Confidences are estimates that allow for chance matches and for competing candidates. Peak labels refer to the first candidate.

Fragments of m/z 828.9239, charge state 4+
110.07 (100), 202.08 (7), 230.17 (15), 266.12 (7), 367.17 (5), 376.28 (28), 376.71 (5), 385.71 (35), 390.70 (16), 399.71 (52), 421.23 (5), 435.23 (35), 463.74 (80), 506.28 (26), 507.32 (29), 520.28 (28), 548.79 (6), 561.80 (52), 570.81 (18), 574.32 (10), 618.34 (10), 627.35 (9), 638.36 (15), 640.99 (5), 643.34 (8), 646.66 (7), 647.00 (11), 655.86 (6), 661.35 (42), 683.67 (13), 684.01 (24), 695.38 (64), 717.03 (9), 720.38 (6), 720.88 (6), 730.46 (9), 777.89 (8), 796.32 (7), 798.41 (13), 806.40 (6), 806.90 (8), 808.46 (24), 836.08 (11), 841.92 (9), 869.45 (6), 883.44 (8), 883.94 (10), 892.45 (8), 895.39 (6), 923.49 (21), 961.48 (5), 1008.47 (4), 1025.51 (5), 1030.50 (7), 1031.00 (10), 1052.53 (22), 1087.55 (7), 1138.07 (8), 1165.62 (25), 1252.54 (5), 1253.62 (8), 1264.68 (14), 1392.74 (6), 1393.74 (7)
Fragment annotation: 110.07 = H immonium; 230.17 = tag ion; 266.12 = internal HQ; 367.17 = internal THQ; 376.28 = y1; 390.70 = b5-H2O²⁺; 399.71 = b5²⁺; 435.23 = b6²⁺; 463.74 = b7²⁺; 507.32 = y2; 520.28 = b8²⁺; 561.80 = b9-H2O²⁺; 570.81 = b9²⁺; 574.32 = b3; 618.34 = b10-H2O²⁺; 627.35 = b10²⁺; 638.36 = y3; 640.99 = b17³⁺; 643.34 = b4-H2O; 655.86 = b11²⁺; 661.35 = b4; 683.67 = b18³⁺; 684.01 = b18³⁺ iso1; 695.38 = y4; 720.38 = b12²⁺; 720.88 = b12²⁺ iso1; 777.89 = b13²⁺; 798.41 = b5; 806.40 = b14²⁺; 806.90 = b14²⁺ iso1; 808.46 = y5; 841.92 = b15²⁺; 869.45 = b6; 883.44 = b16-H2O²⁺; 883.94 = b16-H2O²⁺ iso1; 892.45 = b16²⁺; 923.49 = y6; 1030.50 = y17²⁺; 1031.00 = y17²⁺ iso1; 1052.53 = y7; 1165.62 = y8; 1264.68 = y9; 1392.74 = y10; 1393.74 = y10 iso1
Proposed peptides:
  (tmt)-IC(cam)ASHAGLTLGEDGATHQVLEDIGMMK(tmt): confident
PTMs: a TMT 6/10/11-plex tag on the N-terminus, carbamidomethylation on C2 and a TMT 6/10/11-plex tag on K27
Chemical formula: C135[13C]8H236N36[15N]2O45S3
Monoisotopic mass: 3311.6718 Da
Cleavages seen: 24 of 26
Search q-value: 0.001
Order taken from the database: I1-A3

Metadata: Species sampled: Chryseobacterium sp. P567. Sample details: strain: WX1; material: cells; time: 24 h; medium: doxycycline degradation medium. The digest was prepared with trypsin. The instrument in this experiment was Orbitrap Exploris 480; ions were fragmented by HCD.